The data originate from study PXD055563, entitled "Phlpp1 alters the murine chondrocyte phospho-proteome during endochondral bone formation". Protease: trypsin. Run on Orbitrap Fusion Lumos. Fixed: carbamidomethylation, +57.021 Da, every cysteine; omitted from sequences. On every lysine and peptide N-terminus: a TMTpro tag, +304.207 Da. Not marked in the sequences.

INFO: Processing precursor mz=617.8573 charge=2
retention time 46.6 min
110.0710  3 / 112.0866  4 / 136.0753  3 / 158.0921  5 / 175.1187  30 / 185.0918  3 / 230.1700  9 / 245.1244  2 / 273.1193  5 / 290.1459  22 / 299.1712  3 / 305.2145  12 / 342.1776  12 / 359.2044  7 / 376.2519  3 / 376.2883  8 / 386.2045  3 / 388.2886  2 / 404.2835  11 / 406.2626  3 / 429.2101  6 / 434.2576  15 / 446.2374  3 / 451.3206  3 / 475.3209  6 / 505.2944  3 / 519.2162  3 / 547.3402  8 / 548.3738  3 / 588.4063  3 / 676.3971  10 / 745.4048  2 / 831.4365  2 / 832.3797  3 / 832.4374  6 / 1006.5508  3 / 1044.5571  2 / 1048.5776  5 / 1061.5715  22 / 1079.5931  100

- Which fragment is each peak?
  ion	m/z
y(1)	175.1187
y(3)	359.2044
y(4)	446.2374
y(9)	831.4365
b(1)	404.2835
b(5)	676.3971
y(1)-NH3	158.0921
y(2)-NH3	245.1244
y(3)-NH3	342.1776
y(4)-NH3	429.2101
a(1)	376.2883
internal SGAG	273.1193
internal GAGL	299.1712
imm R-NH3	112.0866
cleaved tag	305.2145

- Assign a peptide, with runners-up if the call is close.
  VSGAGLSPSR
ID confidence: 0.99
Not ruled out: none

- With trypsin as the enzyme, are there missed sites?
  Count: 0.

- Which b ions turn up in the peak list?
  b1 and b5.

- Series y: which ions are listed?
  y1, y3, y4 and y9.

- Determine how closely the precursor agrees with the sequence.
  The computed m/z is 617.8574; the error is therefore -0.1 ppm.